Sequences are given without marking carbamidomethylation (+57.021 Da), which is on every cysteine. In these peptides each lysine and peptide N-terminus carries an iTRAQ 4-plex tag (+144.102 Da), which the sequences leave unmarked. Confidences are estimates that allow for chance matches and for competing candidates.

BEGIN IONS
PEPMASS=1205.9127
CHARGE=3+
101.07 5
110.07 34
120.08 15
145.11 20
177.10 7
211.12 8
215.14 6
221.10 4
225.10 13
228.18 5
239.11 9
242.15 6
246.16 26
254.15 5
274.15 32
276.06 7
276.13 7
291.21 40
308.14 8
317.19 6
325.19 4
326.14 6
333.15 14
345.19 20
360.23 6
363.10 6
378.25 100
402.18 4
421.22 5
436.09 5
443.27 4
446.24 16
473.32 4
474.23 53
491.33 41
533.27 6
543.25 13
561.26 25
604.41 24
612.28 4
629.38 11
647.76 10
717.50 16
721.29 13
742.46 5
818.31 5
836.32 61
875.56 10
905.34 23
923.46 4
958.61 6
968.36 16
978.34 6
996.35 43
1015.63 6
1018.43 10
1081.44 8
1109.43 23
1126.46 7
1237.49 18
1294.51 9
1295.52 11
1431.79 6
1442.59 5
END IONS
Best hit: EAESCDCLQGFQLTHSLGGGTGSGM[+15.9949]GTLLISK (99%)
Calculated mass: 3614.7259 Da | Mass error: -2.6 ppm | Cleavages seen: 16 of 31 | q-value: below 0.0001 | Observed mass: 3614.716 Da | Residues the ladder does not order: F11-M25, G26-T27
Fragment assignments: y1 (291.21); y2 (378.25); y3 (491.33); y4 (604.41); y5 (717.50); y7 (875.56); b1 (274.15); b2 (345.19); b3 (474.23); b4 (561.26); b5 (721.29); b6 (836.32); b7 (996.35); b8 (1109.43); b9 (1237.49); b10 (1294.51); y2-18 (360.23); y3-18 (473.32); y8-64 (958.61); y9-64 (1015.63); y15-64 (1431.79); b4-18 (543.25); b6-18 (818.31); b7-18 (978.34); a1 (246.16); a2 (317.19); a3 (446.24); a4 (533.27); a7 (968.36); a8 (1081.44); internal TH-28 (211.12); internal LT (215.14); internal TH-18 (221.10); internal HS (225.10); internal TH (239.11); internal LQ (242.15); internal CD (276.06); internal FQ (276.13); internal THS-18 (308.14); internal THS (326.14); internal QGF (333.15); internal SCD (363.10); internal CLQ (402.18); internal CDC (436.09); imm(Q) (101.07); imm(H) (110.07); imm(F) (120.08); whole tag (145.11); b10 13C (1295.52)

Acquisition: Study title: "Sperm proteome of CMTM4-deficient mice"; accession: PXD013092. Sample origin: Mus musculus. Protease for the digest: trypsin. MS/MS acquired on Q Exactive.